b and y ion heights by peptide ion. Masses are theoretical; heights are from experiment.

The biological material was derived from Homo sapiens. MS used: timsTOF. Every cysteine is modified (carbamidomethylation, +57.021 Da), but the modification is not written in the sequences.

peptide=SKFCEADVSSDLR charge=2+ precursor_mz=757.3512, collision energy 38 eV
> 288.203;10 (y2)
> 363.203;57 (b3)
> 523.233;100 (b4)
> 577.294;69 (y5)
> 652.276;78 (b5)
> 676.362;97 (y6)
> 791.389;88 (y7)
> 862.427;49 (y8)
> 937.408;53 (b8)
> 991.469;52 (y9)
> 1024.440;96 (b9)
> 1151.500;54 (y10)
> 1298.568;27 (y11)

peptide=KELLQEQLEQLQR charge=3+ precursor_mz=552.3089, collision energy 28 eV
> 258.145;78 (b2)
> 303.178;71 (y2)
> 371.211;69 (b6++)
> 371.229;51 (b3)
> 416.262;36 (y3)
> 484.313;80 (b4)
> 544.320;74 (y4)
> 556.303;66 (b9++)
> 612.372;65 (b5)
> 673.363;60 (y5)
> 741.414;60 (b6)
> 786.447;78 (y6)
> 869.473;100 (b7)
> 914.505;48 (y7)
> 982.557;18 (b8)
> 1043.548;26 (y8)

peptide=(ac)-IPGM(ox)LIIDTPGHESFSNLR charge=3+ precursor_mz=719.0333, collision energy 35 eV
> 489.278;80 (y4)
> 572.281;51 (y10++)
> 622.805;100 (y11++)
> 636.346;39 (y5)
> 723.378;56 (y6)
> 736.860;99 (y13++)
> 793.402;81 (y14++)
> 849.944;36 (y15++)
> 852.421;70 (y7)
> 923.462;75 (y16++)
> 989.480;43 (y8)
> 1046.501;52 (y9)
> 1143.554;26 (y10)

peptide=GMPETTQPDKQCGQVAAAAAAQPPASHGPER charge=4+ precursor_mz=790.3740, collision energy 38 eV
> 415.165;20 (b4)
> 458.236;14 (y4)
> 474.238;100 (y9++)
> 573.786;47 (y11++)
> 595.295;22 (y5)
> 609.305;18 (y12++)
> 617.260;21 (b6)
> 680.342;32 (y14++)
> 682.327;22 (y6)
> 715.860;27 (y15++)
> 745.319;17 (b7)
> 751.379;14 (y16++)
> 753.364;16 (y7)
> 800.913;16 (y17++)
> 829.369;25 (b15++)
> 850.417;22 (y8)
> 864.888;17 (b16++)
> 947.469;60 (y9)
> 1075.528;3 (y10)
> 1101.545;5 (y22++)
> 1146.565;15 (y11)
> 1203.562;20 (b24++)
> 1207.585;15 (y24++)
> 1217.602;3 (y12)

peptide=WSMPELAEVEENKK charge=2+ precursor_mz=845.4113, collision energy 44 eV
> 274.119;65 (b2)
> 389.251;94 (y3)
> 405.159;43 (b3)
> 518.293;100 (y4)
> 631.254;39 (b5)
> 647.336;23 (y5)
> 744.339;78 (b6)
> 746.404;65 (y6)
> 815.376;35 (b7)
> 875.447;49 (y7)
> 946.484;45 (y8)
> 1059.568;65 (y9)
> 1188.611;33 (y10)
> 1285.663;34 (y11)
> 1503.736;20 (y13)

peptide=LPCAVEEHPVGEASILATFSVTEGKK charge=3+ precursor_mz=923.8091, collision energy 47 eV
> 332.229;100 (y3)
> 371.175;8 (b3)
> 442.212;41 (b4)
> 562.320;62 (y5)
> 590.832;61 (y11++)
> 690.890;59 (y13++)
> 695.327;19 (b13++)
> 748.420;18 (y7)
> 799.365;38 (b7)
> 819.441;99 (y16++)
> 851.927;38 (b16++)
> 895.488;28 (y8)
> 917.501;69 (y18++)
> 936.424;50 (b8)
> 996.536;45 (y9)
> 1050.552;84 (y20++)
> 1067.573;70 (y10)
> 1180.657;52 (y11)

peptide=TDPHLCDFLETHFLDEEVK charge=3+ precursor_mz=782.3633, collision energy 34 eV
> 451.194;51 (b4)
> 504.266;33 (y4)
> 508.756;86 (y8++)
> 559.280;41 (y9++)
> 564.278;78 (b5)
> 680.343;18 (y11++)
> 732.377;27 (y6)
> 839.335;24 (b7)
> 921.412;83 (b15++)
> 947.948;39 (y15++)
> 1016.505;100 (y8)
> 1099.488;24 (b9)
> 1506.747;8 (y12)

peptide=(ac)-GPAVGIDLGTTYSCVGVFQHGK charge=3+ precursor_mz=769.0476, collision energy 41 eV
> 341.193;48 (y3)
> 469.252;92 (y4)
> 616.320;51 (y5)
> 641.306;47 (y11++)
> 715.389;39 (y6)
> 772.410;100 (y7)
> 871.478;24 (y8)
> 1031.509;41 (y9)
> 1118.541;50 (y10)
> 1281.604;9 (y11)
> 1382.652;26 (y12)

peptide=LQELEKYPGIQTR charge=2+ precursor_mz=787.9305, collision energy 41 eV
> 242.150;16 (b2)
> 371.193;68 (b3)
> 404.225;38 (y3)
> 484.277;60 (b4)
> 574.331;35 (y5)
> 613.319;50 (b5)
> 671.383;100 (y6)
> 741.414;42 (b6)
> 834.447;40 (y7)
> 904.477;34 (b7)
> 962.542;33 (y8)
> 1058.552;17 (b9)
> 1091.584;45 (y9)
> 1204.668;12 (y10)
> 1333.711;15 (y11)

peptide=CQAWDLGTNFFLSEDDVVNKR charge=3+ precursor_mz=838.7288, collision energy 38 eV
> 289.096;63 (b2)
> 360.134;66 (b3)
> 417.257;100 (y3)
> 516.325;77 (y4)
> 546.213;52 (b4)
> 587.807;62 (y10++)
> 615.394;50 (y5)
> 730.421;46 (y6)
> 774.324;10 (b6)
> 845.448;55 (y7)
> 870.931;58 (y15++)
> 927.473;68 (y16++)
> 974.490;43 (y8)
> 984.987;24 (y17++)
> 1046.436;36 (b9)
> 1061.522;52 (y9)
> 1078.026;63 (y18++)
> 1113.545;72 (y19++)
> 1174.606;50 (y10)
> 1193.504;46 (b10)
> 1321.675;34 (y11)